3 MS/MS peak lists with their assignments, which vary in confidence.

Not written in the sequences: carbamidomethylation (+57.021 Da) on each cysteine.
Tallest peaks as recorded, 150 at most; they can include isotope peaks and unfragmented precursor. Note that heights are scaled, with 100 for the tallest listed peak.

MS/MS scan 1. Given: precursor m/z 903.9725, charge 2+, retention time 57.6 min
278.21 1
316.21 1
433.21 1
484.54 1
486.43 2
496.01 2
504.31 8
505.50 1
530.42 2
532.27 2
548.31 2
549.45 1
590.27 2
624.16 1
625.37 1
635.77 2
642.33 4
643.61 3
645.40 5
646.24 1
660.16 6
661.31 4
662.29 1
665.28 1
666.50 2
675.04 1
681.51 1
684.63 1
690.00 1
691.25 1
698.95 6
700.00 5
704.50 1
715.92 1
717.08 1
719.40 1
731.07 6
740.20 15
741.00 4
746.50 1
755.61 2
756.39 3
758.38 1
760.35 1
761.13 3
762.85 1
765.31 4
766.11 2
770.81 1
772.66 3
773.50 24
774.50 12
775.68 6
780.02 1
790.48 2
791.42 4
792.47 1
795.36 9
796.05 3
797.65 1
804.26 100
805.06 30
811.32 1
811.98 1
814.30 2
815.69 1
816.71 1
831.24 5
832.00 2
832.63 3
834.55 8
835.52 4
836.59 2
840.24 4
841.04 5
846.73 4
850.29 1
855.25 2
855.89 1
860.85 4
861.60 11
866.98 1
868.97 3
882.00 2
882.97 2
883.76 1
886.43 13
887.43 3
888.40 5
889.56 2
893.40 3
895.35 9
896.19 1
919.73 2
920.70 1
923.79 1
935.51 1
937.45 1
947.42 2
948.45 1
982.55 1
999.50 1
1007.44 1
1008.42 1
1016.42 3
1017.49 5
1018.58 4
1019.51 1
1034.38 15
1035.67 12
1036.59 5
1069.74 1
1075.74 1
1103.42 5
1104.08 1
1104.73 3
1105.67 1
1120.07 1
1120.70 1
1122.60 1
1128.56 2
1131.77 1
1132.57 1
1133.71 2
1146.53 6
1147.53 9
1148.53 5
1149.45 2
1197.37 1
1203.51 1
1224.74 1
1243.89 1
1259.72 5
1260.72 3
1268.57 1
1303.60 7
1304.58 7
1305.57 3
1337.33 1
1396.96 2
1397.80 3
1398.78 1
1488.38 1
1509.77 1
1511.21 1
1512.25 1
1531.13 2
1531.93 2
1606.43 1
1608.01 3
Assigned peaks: 504.31 (y4) | 660.16 (y5 +R) | 773.50 (y6 +I) | 888.40 (y7 +D) | 1017.49 (y8 +E) | 1146.53 (y9 +E) | 1259.72 (y10 +L) | 698.95 (y11++ +H) | 804.26 (y13++ +PL) | 548.31 (b5) | 1034.38 (b9) | 1147.53 (b10 +I) | 1303.60 (b11 +R) | 642.33 (y5-H2O) | 756.39 (y6-NH3) | 1128.56 (y9-H2O) | 1016.42 (b9-H2O) | 795.36 (y13-H2O++ or y13-NH3++) | 505.50 (y4 isotope) | 549.45 (b5 isotope) | 774.50 (y6 isotope) | 889.56 (y7 isotope) | 1018.58 (y8 isotope) | 1148.53 (b10 isotope) | 1260.72 (y10 isotope) | 1304.58 (b11 isotope)
Leading candidate: TVPLHLEEDIRPEMK
Confidence: 0.99
Alternative assignments: -

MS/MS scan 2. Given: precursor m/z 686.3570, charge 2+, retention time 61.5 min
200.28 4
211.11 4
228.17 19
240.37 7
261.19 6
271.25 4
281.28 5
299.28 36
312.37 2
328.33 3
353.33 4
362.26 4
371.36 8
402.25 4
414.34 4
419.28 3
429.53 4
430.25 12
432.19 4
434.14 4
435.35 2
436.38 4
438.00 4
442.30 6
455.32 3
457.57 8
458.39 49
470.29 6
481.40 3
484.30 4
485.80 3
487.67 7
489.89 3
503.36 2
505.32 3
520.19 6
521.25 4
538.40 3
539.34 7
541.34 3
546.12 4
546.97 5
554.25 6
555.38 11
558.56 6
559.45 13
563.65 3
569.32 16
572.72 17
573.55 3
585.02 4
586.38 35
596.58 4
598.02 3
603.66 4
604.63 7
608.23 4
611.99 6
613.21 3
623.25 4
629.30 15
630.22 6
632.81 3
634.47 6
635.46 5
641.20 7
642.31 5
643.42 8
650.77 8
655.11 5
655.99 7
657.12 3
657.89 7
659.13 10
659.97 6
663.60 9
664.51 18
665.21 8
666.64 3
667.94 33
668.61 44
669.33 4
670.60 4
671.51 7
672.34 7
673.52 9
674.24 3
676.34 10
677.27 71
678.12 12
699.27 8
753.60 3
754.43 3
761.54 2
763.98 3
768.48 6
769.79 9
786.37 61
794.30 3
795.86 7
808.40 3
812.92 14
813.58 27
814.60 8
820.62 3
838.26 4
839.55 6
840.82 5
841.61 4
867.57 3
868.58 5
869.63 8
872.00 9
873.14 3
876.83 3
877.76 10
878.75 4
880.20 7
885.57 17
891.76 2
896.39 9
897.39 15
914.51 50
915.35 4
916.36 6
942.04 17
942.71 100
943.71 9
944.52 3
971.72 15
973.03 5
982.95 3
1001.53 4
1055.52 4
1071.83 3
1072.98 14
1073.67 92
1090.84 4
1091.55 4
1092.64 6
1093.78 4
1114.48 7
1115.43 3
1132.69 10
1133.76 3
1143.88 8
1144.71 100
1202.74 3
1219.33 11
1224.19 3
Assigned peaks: 458.39 (y4) | 586.38 (y5 +Q) | 643.42 (y6 +G) | 885.57 (y8 +QN) | 942.71 (y9 +G) | 1073.67 (y10 +M) | 299.28 (b3 +IGK) | 430.25 (b4 +M) | 786.37 (b8) | 914.51 (b9 +Q) | 228.17 (y2-H2O) | 569.32 (y5-NH3) | 1055.52 (y10-H2O) | 281.28 (b3-H2O) | 470.29 (b5-NH3) | 768.48 (b8-H2O) | 896.39 (b9-H2O) | 897.39 (b9-NH3) | 271.25 (a3) | 677.27 (precursor-H2O++) | 915.35 (b9 isotope) | 943.71 (y9 isotope)
Leading candidate: IGKMGQNGQDPVK
Confidence: 0.80
Alternative assignments: IGKMGQNGQPDVK (confidence 0.10)

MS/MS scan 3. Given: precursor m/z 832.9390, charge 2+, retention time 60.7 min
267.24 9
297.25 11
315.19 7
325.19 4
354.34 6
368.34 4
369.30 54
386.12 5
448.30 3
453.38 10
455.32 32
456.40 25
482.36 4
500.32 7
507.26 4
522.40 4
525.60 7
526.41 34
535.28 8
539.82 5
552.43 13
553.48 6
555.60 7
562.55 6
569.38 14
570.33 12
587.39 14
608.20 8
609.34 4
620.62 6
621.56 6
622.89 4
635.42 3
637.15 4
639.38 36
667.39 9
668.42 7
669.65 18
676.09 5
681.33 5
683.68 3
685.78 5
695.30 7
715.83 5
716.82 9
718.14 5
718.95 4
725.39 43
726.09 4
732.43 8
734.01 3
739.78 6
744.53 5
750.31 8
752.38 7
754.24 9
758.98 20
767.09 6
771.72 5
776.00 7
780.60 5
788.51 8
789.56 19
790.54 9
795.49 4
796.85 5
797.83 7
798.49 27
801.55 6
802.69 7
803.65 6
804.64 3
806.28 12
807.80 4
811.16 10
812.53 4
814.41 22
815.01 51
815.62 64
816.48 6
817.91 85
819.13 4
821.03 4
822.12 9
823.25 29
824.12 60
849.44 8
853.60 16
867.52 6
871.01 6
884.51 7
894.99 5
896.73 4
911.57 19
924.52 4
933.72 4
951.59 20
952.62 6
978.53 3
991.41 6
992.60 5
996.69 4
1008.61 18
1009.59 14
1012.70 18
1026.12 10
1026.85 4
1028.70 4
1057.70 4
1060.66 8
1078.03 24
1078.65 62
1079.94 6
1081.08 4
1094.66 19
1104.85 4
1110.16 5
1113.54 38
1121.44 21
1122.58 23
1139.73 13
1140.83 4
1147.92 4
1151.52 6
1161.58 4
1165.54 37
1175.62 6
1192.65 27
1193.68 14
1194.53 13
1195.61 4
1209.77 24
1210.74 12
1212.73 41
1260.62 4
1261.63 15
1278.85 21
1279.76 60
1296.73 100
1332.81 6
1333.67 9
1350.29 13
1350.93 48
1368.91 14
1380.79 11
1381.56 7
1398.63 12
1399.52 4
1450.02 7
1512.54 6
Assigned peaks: 500.32 (y4) | 1279.76 (y11) | 1350.93 (y12 +A) | 315.19 (b3 +NEA) | 386.12 (b4 +A) | 1165.54 (b11) | 1278.85 (b12 +L) | 1332.81 (y12-H2O) | 297.25 (b3-H2O) | 368.34 (b4-H2O) | 667.39 (b7-H2O) | 1260.62 (b12-H2O) | 1261.63 (b12-NH3) | 369.30 (y3-H2O or b4-NH3) | 824.12 (precursor-H2O++)
Leading candidate: NEAAAVEHQSQLIVR
Confidence: 0.50
Alternative assignments: -

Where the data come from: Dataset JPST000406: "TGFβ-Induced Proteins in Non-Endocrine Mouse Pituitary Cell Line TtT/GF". The sample analysed here came from Mus musculus. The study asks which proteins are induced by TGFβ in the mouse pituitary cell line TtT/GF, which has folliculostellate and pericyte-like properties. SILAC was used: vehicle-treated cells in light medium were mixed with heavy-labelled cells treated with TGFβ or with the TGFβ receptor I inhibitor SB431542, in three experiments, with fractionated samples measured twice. Cleaved with trypsin. Analysis was carried out on LTQ Orbitrap. Low-resolution MS/MS; allow 0.5 m/z on fragment masses.